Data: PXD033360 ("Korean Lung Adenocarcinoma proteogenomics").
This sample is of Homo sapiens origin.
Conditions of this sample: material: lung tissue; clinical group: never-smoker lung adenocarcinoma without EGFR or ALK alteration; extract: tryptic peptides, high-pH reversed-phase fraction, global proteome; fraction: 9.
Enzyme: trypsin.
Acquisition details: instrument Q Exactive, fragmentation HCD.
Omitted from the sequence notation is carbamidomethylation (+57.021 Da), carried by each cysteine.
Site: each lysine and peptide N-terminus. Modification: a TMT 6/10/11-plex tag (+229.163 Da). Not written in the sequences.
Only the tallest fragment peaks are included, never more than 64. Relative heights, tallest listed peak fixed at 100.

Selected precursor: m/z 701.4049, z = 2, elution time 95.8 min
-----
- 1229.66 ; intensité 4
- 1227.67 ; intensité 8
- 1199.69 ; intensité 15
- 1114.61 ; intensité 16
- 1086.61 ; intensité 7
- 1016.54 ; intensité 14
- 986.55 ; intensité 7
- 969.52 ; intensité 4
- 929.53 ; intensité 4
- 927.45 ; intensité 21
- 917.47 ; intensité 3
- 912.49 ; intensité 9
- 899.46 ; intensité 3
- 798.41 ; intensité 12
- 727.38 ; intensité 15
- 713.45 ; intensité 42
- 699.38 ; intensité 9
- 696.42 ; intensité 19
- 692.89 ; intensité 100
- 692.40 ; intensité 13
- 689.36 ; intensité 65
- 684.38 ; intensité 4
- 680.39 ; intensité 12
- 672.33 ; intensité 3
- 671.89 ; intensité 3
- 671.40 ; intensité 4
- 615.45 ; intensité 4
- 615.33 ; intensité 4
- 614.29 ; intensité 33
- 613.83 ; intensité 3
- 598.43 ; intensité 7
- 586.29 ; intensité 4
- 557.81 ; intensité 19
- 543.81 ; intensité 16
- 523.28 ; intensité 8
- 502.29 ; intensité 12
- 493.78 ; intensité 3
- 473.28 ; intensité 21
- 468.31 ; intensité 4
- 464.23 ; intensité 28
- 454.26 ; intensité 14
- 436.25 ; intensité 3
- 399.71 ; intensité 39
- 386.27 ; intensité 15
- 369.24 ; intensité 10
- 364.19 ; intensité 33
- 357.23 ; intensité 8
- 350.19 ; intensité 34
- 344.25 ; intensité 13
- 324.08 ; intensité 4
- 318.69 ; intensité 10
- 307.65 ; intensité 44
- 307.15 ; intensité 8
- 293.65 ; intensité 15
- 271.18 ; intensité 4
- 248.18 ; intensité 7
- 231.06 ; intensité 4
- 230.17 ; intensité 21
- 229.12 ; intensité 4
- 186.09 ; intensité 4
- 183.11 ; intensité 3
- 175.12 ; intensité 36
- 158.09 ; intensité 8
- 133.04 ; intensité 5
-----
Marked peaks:
158.09,y1-NH3
175.12,y1
186.09,int(GQ)
229.12,int(LD)
230.17,intact tag
271.18,y2-NH3
386.27,b1
468.31,b2-NH3
473.28,y4
493.78,b7++
557.81,b8++
598.43,b3
672.33,y6-NH3
689.36,y6
692.40,prec-H2O++
692.89,prec-NH3++
696.42,b4-NH3
713.45,b4
899.46,y8-H2O
912.49,b6-NH3
917.47,y8
929.53,b6
969.52,b7-NH3
986.55,b7
1016.54,y9
1086.61,a8
1114.61,b8
Assignment: RVLDSEGQLR (confidence 99%)
Modified residues: only the fixed ones | Molecular formula: C56[13C]4H105N18[15N]O19 | Precursor mass error: +1.0 ppm | Intensity explained: 49% | Bonds covered: 8 of 9 | Taxon: Homo sapiens | Observed mass: 1400.795 Da